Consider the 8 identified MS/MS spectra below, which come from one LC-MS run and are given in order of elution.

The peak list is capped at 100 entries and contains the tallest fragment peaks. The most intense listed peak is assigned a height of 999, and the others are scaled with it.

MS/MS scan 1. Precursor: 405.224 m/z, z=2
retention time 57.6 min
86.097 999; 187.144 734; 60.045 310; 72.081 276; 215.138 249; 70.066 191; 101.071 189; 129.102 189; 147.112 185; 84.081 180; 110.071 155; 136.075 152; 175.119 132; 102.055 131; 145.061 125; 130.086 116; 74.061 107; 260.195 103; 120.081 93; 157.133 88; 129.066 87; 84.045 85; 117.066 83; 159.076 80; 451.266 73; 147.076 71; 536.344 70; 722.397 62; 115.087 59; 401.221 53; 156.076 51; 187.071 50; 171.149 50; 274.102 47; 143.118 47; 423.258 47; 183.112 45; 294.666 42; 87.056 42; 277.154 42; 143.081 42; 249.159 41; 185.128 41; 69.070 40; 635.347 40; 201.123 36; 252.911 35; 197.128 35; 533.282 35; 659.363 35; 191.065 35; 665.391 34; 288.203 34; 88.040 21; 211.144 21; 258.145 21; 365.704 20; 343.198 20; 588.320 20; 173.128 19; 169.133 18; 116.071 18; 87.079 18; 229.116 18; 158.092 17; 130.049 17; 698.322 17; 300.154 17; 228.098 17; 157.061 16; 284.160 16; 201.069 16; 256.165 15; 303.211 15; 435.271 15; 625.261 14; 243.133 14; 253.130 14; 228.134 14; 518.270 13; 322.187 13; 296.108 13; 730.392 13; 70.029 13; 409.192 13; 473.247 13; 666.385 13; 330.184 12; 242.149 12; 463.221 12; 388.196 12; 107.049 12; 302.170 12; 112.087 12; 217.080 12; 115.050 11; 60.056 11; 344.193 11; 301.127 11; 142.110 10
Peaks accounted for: y1 +K at 147.112, y2 +I at 260.195, y3 +Y at 423.258, y4 +L at 536.344, y5 +E at 665.391, y6 +G at 722.397, b2 +SG at 145.061, b3 +E at 274.102, y1-H2O at 129.102, y1-NH3 at 130.086, a1 at 60.045, a2 at 117.066, int. GEL at 300.154, Imm-E-H2O at 84.045, Imm-K-NH3 at 84.081, Imm-L/I at 86.097, Imm-E at 102.055, Imm-Y at 136.075
First choice: SGELYIK - very high, 99%
Monoisotopic mass: 808.4331 Da

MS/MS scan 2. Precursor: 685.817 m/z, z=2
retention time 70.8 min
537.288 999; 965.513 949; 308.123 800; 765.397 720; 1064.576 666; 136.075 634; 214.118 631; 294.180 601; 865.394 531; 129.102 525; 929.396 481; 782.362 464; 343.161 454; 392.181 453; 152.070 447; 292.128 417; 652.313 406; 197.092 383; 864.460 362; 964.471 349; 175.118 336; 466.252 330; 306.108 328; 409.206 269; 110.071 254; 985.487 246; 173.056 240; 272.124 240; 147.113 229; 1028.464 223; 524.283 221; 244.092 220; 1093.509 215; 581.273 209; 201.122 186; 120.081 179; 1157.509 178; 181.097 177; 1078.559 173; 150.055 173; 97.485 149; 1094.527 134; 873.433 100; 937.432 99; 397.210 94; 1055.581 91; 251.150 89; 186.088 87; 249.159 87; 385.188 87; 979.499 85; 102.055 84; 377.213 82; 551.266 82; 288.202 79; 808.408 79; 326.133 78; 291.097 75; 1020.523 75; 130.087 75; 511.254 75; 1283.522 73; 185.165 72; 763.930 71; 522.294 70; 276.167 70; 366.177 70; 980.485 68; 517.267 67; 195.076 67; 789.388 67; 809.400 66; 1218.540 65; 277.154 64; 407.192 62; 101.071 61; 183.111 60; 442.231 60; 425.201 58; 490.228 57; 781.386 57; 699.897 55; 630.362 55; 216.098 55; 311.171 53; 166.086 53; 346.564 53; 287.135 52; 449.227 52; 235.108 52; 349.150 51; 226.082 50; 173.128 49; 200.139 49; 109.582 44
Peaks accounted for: y1 +R at 175.118, y2 +T at 276.167, y3 +T at 377.213, y4 +F at 524.283, y6 +EE at 782.362, y7 +M[+15.9949] at 929.396, y8 +V at 1028.464, y9 +E at 1157.509, b2 +VN at 214.118, b3 +E at 343.161, b4 +V at 442.231, y8-CH4SO at 964.471, y9-CH4SO at 1093.509, b2-NH3 at 197.092, b3-NH3 at 326.133, b4-NH3 at 425.201, Imm-E at 102.055, Imm-F at 120.081
First choice: VNEVM[+15.9949]EEFTTR - very high, 99%
Monoisotopic mass: 1369.6184 Da

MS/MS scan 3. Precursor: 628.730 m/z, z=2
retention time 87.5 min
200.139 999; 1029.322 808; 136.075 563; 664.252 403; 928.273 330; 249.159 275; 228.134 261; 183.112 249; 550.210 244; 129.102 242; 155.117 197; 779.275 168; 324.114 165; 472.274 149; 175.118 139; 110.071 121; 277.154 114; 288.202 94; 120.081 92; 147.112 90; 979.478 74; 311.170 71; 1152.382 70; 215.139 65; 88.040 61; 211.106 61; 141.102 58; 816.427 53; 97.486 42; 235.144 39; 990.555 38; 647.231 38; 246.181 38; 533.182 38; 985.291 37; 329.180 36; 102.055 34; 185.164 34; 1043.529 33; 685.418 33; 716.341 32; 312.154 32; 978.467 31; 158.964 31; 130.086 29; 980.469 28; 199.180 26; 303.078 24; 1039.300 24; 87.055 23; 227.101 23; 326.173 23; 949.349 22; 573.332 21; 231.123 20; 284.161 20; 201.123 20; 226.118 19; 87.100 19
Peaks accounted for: y1 +R at 175.118, y2 +C[+45.9877] at 324.114, y4 +PE at 550.210, y5 +N at 664.252, y6 +D at 779.275, y7 +C[+45.9877] at 928.273, y8 +T at 1029.322, b2 +NL at 228.134, b3 +T at 329.180, y4-NH3 at 533.182, y5-NH3 at 647.231, b2-NH3 at 211.106, b3-H2O at 311.170, b3-NH3 at 312.154, a1 at 87.055, a2 at 200.139, int. LT at 215.139, int. PE at 227.101, Imm-D at 88.040, Imm-E at 102.055
First choice: NLTC[+45.9877]DNPEC[+45.9877]R - very high, 99%
Monoisotopic mass: 1255.4454 Da

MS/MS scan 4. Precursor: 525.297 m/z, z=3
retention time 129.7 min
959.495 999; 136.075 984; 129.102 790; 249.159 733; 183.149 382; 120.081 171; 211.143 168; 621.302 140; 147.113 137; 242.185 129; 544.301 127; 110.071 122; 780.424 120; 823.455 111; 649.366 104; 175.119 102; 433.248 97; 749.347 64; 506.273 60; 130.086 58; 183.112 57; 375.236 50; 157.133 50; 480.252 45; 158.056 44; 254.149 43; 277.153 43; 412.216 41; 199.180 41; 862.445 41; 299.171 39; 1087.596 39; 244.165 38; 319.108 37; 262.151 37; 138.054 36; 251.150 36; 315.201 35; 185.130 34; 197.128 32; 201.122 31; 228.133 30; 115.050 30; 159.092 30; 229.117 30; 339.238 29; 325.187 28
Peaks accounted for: y1 +R at 175.119, y2 +S at 262.151, y3 +I at 375.236, y4 +M at 506.273, y5 +D at 621.302, y7 +IQ at 862.445, y8 +P at 959.495, y8 2+ at 480.252, y9 +K at 1087.596, y9 2+ at 544.301, y11 2+ +PL at 649.366, y11 3+ at 433.248, b2 +YI at 277.153, a2 at 249.159, int. IS-H2O at 183.112, int. IP-CO at 183.149, int. IS at 201.122, int. IP at 211.143, int. LK at 242.185, int. PLK at 339.238, Imm-Y at 136.075
First choice: YIPLKPIQDMISR - very high, 99%
Monoisotopic mass: 1572.8698 Da

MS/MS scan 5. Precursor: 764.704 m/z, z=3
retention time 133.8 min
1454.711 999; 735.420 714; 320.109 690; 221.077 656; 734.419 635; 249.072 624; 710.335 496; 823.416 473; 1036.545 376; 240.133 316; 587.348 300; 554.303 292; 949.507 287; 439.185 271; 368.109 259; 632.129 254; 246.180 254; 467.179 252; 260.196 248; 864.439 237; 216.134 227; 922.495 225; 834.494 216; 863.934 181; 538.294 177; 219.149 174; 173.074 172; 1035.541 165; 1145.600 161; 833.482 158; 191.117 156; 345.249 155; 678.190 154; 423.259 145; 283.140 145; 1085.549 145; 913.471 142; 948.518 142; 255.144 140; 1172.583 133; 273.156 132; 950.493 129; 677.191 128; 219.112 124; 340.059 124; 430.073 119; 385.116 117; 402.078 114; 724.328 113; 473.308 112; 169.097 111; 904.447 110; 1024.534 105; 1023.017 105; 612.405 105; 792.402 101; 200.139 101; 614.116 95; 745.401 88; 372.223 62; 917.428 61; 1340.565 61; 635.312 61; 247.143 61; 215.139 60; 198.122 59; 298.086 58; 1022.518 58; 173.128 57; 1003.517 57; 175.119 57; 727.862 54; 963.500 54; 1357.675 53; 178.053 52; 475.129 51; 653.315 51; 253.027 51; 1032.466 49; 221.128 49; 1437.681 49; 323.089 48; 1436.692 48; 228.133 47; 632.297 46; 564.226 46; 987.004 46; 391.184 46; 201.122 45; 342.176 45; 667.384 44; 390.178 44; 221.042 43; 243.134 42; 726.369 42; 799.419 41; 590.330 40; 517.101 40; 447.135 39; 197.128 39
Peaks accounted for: y2 +LK at 260.196, y3 +Y at 423.259, y4 +D at 538.294, y5 +D at 653.315, y6 +G at 710.335, y7 +L at 823.416, y8 +V at 922.495, y9 +Y at 1085.549, y10 +S at 1172.583, y12 +GQ at 1357.675, y13 +P at 1454.711, y13 2+ at 727.862, y16 2+ +GSK at 863.934, y17 2+ +V at 913.471, y18 2+ +F at 987.004, y19 2+ +A at 1022.518, b2 +VC[+45.9877] at 249.072, b3 +A at 320.109, b4 +F at 467.179, y5-H2O at 635.312, y13-H2O at 1436.692, y13-NH3 at 1437.681, b9-H2O at 917.428, a2 at 221.077, a4 at 439.185, int. GSK-H2O at 255.144, int. GSK at 273.156, int. PGQ at 283.140, int. C[+45.9877]AF at 368.109, int. VGSK at 372.223, y16 2+ iso1 at 864.439, y19 2+ iso1 at 1023.017
First choice: VC[+45.9877]AFVGSKPGQSYVLGDDYLK - very high, 99%
Monoisotopic mass: 2291.0966 Da

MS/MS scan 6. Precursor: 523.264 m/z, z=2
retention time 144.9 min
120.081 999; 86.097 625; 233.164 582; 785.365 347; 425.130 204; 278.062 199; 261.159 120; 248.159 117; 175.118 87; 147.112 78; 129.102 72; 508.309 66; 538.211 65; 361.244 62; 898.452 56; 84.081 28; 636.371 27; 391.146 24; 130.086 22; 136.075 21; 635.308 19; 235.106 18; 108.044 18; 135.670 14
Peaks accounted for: y1 +K at 147.112, y2 +T at 248.159, y3 +I at 361.244, y4 +F at 508.309, y5 +Q at 636.371, y6 +C[+45.9877] at 785.365, y7 +L at 898.452, b2 +FL at 261.159, b4 +C[+45.9877]Q at 538.211, y1-H2O at 129.102, y1-NH3 at 130.086, a2 at 233.164, int. C[+45.9877]Q at 278.062, int. LC[+45.9877]Q at 391.146, int. C[+45.9877]QF at 425.130, Imm-K-NH3 at 84.081, Imm-L/I at 86.097, Imm-F at 120.081
First choice: FLC[+45.9877]QFITK - very high, 99%
Monoisotopic mass: 1044.5136 Da

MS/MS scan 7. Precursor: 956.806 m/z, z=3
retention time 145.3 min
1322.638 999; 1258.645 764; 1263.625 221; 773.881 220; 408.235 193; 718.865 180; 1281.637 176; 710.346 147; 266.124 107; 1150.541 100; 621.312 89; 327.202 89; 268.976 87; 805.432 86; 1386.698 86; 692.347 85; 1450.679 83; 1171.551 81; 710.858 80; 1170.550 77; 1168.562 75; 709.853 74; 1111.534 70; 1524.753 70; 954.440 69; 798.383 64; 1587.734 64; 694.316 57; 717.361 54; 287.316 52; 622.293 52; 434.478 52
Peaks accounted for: y5 at 694.316, y7 +LM[+15.9949] at 954.440, y11 at 1322.638, y12 +Q at 1450.679, y13 +H at 1587.734, b6 at 621.312, b7 +A at 692.347, b8 +I at 805.432, b11 +LC[+45.9877]T at 1168.562, b12 +I at 1281.637, b13 2+ +H at 709.853, b14 2+ +Q at 773.881, y11-CH4SO at 1258.645, y12-CH4SO at 1386.698, b11-H2O at 1150.541, b12-H2O at 1263.625, int. HQ at 266.124
First choice: LANHGQAILC[+45.9877]TIHQPSAILM[+15.9949]QEFDR - high, 90%
Monoisotopic mass: 2867.3881 Da

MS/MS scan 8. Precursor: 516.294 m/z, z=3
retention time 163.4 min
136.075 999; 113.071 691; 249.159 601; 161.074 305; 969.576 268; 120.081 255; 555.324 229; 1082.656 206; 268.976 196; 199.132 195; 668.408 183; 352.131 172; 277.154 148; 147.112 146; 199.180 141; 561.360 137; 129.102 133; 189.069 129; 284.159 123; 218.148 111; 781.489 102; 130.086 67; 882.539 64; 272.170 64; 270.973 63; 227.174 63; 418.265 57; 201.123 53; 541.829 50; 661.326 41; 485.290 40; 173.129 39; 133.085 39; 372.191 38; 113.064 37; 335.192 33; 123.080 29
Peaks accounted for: y1 +K at 147.112, y2 +A at 218.148, y4 +SL at 418.265, y5 +H at 555.324, y6 +L at 668.408, y7 +I at 781.489, y8 +T at 882.539, y9 +S at 969.576, y9 2+ at 485.290, y10 +L at 1082.656, y10 2+ at 541.829, b2 +GM at 189.069, b3 +Y at 352.131, y1-H2O at 129.102, y1-NH3 at 130.086, y2-NH3 at 201.123, a2 at 161.074, int. IL-CO at 199.180, int. IL at 227.174, int. YI-CO at 249.159, int. YI at 277.154, Imm-Y at 136.075
First choice: GMYILSTILHSLAK - very high, 99%
Monoisotopic mass: 1545.8589 Da

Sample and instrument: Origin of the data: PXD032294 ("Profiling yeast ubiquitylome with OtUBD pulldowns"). Material from Saccharomyces cerevisiae was analysed. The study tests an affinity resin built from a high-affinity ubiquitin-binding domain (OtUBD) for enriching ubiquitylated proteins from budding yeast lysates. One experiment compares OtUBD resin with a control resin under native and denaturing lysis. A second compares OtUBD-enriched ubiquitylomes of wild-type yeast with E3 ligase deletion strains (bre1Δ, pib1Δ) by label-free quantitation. Recorded for this sample: material: whole cell lysate, affinity pulldown eluate; medium: YPD; time: mid-exponential phase. The digesting enzyme was trypsin. Data were collected on Q Exactive.